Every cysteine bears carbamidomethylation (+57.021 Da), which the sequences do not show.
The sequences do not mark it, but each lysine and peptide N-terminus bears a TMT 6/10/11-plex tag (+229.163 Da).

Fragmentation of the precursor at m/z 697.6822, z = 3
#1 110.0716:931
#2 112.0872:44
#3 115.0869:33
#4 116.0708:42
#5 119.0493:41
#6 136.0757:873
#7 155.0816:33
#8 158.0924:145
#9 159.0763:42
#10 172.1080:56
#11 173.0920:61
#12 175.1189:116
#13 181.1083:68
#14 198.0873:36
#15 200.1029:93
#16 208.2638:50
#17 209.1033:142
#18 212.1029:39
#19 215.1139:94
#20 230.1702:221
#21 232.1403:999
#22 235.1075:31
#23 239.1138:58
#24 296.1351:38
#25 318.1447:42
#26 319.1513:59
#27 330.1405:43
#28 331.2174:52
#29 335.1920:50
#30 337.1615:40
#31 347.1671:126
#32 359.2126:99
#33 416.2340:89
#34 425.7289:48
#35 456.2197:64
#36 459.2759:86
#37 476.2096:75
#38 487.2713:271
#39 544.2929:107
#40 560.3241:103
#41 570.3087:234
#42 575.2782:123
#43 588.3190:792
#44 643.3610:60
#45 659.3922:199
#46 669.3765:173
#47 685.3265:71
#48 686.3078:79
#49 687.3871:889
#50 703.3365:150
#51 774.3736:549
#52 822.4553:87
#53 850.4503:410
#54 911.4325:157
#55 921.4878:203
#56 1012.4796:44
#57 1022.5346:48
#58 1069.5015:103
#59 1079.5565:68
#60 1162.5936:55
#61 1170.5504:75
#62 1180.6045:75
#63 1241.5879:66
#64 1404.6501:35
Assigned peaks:
- y1 +R, 175.1189
- y2 +G, 232.1403
- y3 +D, 347.1671
- y4 +E, 476.2096
- y5 +V, 575.2782
- y6 +Q, 703.3365
- y7 +A, 774.3736
- y8 +H, 911.4325
- y8++, 456.2197
- y9 +T, 1012.4796
- y10 +G, 1069.5015
- y11 +T, 1170.5504
- y12 +A, 1241.5879
- y13 +Y, 1404.6501
- b1 +E, 359.2126
- b2 +G, 416.2340
- b3 +A, 487.2713
- b4 +T, 588.3190
- b5 +V, 687.3871
- b6 +Y, 850.4503
- b7 +A, 921.4878
- b8 +T, 1022.5346
- b9 +G, 1079.5565
- b10 +T, 1180.6045
- y1-NH3, 158.0924
- y2-NH3, 215.1139
- y3-NH3, 330.1405
- y6-H2O, 685.3265
- y6-NH3, 686.3078
- b4-H2O, 570.3087
- b5-H2O, 669.3765
- b10-H2O, 1162.5936
- a1, 331.2174
- a3, 459.2759
- a4, 560.3241
- a5, 659.3922
- a6, 822.4553
- internal AT-H2O, 155.0816
- internal TG, 159.0763
- internal AQ-CO, 172.1080
- internal AT, 173.0920
- internal HA-CO, 181.1083
- internal AQ, 200.1029
- internal HA, 209.1033
- internal YA, 235.1075
- internal TH, 239.1138
- internal GTH, 296.1351
- internal HAQ, 337.1615
- immonium H, 110.0716
- immonium R-NH3, 112.0872
- immonium Y, 136.0757
- whole tag, 230.1702
Candidates, best first: {"EGATVYATGTHAQVEDGR": "high"}
Mods: only the fixed ones
Elemental formula: C85[13C]4H140N25[15N]O32
Monoisotopic mass: 2090.0232 Da
Precursor error: +0.8 ppm
Intensity explained: 94%
Cleavages seen: 17 of 17
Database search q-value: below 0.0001
Protein match: Pyrroline-5-carboxylate reductase 1, mitochondrial (PYCR1, P32322)
Observed mass: 2090.025 Da
Order not fixed by the main ion series: none

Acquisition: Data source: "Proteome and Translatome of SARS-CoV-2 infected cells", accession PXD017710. The material is from Homo sapiens. Experimental condition: run type: fraction series; material: cells; fraction: 3. Protein digestion was performed with trypsin. Mass spectrometer: Q Exactive HF. Fragmentation method: HCD.